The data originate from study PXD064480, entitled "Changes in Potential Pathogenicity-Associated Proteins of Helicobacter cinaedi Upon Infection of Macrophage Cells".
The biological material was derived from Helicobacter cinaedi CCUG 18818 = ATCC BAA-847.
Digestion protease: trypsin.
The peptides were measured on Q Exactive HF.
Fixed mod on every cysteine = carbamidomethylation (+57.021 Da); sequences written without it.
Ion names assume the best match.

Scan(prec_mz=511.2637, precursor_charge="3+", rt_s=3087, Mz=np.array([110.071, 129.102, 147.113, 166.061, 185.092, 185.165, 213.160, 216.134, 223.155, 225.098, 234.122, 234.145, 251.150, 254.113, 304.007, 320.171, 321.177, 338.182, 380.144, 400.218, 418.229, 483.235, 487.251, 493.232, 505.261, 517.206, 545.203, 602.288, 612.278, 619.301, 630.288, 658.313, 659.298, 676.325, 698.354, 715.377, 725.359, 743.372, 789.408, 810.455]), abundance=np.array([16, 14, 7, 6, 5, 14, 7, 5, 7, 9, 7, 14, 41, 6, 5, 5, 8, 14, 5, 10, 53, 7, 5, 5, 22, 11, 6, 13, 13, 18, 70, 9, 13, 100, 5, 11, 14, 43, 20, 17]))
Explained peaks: 147.113 is y1, 234.145 is y2, 321.177 is y3, 418.229 is y4, 505.261 is y5, 619.301 is y6, 676.325 is y7, 789.408 is y8, 251.150 is b2, 338.182 is b3, 630.288 is b5, 743.372 is b6, 129.102 is y1-H2O, 216.134 is y2-H2O, 400.218 is y4-H2O, 487.251 is y5-H2O, 658.313 is y7-H2O, 659.298 is y7-NH3, 320.171 is b3-H2O, 483.235 is b4-H2O, 612.278 is b5-H2O, 725.359 is b6-H2O, 223.155 is a2, 715.377 is a6, 185.092 is int SP, 225.098 is int HS, 380.144 is int SYE, 493.232 is int SYEI, 517.206 is int HSYE, 110.071 is immonium H
Leading candidate: LHSYEIIGNSPSSK
Probability correct: 99%
Could also be: none close
Molecular formula: C67H106N18O23; Calculated mass: 1530.7678 Da; Protein match: Selenium metabolism protein (yedF, A0AAI8QH14); Position in protein: 35-48; Neutral mass: 1530.769 Da; Order taken from the database: L1-H2, Y4-E5